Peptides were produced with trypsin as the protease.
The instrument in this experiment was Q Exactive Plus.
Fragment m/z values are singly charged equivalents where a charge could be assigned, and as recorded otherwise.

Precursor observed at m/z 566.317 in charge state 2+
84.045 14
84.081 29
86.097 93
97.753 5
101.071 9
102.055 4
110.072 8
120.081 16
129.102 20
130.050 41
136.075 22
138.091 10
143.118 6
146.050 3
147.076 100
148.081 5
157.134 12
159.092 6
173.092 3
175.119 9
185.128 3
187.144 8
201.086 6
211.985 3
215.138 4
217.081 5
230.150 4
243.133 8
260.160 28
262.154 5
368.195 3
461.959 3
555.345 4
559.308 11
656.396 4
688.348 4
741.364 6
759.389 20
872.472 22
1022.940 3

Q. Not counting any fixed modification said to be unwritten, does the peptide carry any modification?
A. Modifications to report: none.

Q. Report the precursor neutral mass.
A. 1130.619 Da, which is the difference m/z − 1.00728 multiplied by 2.

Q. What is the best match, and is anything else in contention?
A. SETKIEAILQ
Confidence in the match: 0.99

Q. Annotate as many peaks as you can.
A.
- 147.076: y(1)+ +Q
- 260.160: y(2)+ +L
- 217.081: b(2)+ +SE
- 559.308: b(5)+ +TKI
- 688.348: b(6)+ +E
- 759.389: b(7)+ +A
- 872.472: b(8)+ +I
- 130.050: y(1)-NH3+
- 243.133: y(2)-NH3+
- 157.134: int. AI-CO
- 173.092: int. EA-CO
- 185.128: int. AI
- 201.086: int. EA
- 230.150: int. TK
- 84.045: immonium E-H2O
- 84.081: immonium K-NH3
- 86.097: immonium L/I
- 101.071: immonium Q
- 102.055: immonium E
- 148.081: y(1)+ 13C

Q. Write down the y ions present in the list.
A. y1 and y2.

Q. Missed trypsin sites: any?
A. 1 missed: after K4.

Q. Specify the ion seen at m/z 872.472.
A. m/z 872.472, ion b(8)+, the first 8 residues (SETKIEAI), charge 1+.